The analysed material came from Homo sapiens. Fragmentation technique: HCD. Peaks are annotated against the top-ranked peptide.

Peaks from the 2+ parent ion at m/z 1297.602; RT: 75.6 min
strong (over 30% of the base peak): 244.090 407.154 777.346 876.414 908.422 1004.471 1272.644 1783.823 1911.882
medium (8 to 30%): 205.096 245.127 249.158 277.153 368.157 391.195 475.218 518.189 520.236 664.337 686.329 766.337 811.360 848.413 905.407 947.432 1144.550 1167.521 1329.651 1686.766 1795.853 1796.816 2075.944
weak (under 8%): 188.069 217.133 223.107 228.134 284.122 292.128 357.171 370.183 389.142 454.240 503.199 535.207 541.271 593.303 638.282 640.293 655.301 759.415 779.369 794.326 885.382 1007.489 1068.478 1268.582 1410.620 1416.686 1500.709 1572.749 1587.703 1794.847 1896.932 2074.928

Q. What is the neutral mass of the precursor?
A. 2593.189 Da, calculated as (m/z − 1.00728) × 2.

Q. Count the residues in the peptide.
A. 23 residues long.

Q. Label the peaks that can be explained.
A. 205.10 -> y1, 368.16 -> y2, 1007.49 -> y8, 1144.55 -> y9, 1500.71 -> y13, 1911.88 -> y18, 2074.93 -> y19, 277.15 -> b2, 391.20 -> b3, 520.24 -> b4, 811.36 -> b7, 908.42 -> b8, 1587.70 -> b15, 1686.77 -> b16, 1783.82 -> b17, 1896.93 -> b18, 947.43 -> y18-H2O++, 794.33 -> b7-NH3, 249.16 -> a2, 228.13 -> int GGL, 244.09 -> int DAG, 284.12 -> int APD, 292.13 -> int YGA, 389.14 -> int NEY-H2O, 407.15 -> int NEY, 454.24 -> int PLGW, 541.27 -> int PLGWS, 2075.94 -> y19 isotope

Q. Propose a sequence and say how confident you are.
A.
* YLNEYGAPDAGGLEHVPLGWSYW: 0.99